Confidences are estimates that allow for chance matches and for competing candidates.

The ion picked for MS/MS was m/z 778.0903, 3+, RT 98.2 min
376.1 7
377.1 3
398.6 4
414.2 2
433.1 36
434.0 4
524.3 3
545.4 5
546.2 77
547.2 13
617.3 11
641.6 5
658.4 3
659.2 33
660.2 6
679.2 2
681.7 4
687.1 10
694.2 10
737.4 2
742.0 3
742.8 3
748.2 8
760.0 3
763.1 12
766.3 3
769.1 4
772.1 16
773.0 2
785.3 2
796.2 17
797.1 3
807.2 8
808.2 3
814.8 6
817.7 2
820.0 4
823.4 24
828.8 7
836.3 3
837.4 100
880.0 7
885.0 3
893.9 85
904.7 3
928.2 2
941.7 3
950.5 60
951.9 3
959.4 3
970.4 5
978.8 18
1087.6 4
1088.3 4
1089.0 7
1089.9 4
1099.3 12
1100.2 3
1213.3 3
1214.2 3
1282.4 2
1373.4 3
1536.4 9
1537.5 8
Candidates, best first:
1. [+229.1629]-FFGILYENC[+57.0215]YHILGK[+229.1629] - 99%
Theoretical neutral mass: 2331.2491 Da; Precursor error: -0.0 ppm; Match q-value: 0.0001; Protein's organism: Mus musculus; Precursor neutral mass: 2331.249 Da; Order taken from the database: F1-F2, G3-I4
Fragment assignments:
- 376.1: y1
- 398.6: y5²⁺
- 433.1: y2
- 434.0: y2 isotope
- 524.3: b2
- 546.2: y3
- 547.2: y3 isotope
- 617.3: y8²⁺
- 659.2: y4
- 660.2: y4 isotope
- 681.7: y9²⁺
- 687.1: b9²⁺
- 694.2: b4
- 763.1: y10²⁺
- 772.1: precursor-H2O³⁺
- 796.2: y5
- 797.1: y5 isotope
- 807.2: b5
- 808.2: b5 isotope
- 820.0: y11²⁺
- 837.4: b11²⁺
- 893.9: b12²⁺
- 904.7: y13²⁺
- 950.5: b13²⁺
- 959.4: y6
- 970.4: b6
- 978.8: b14²⁺ or y14²⁺
- 1099.3: b7
- 1100.2: b7 isotope
- 1213.3: b8
- 1373.4: b9
- 1536.4: b10
- 1537.5: b10 isotope

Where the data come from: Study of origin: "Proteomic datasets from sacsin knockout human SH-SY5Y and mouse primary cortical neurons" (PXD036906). The sample was prepared from Mus musculus. Cleaved with trypsin. Fragmentation was carried out by CID. MS2 resolution: low (0.5 m/z tolerance).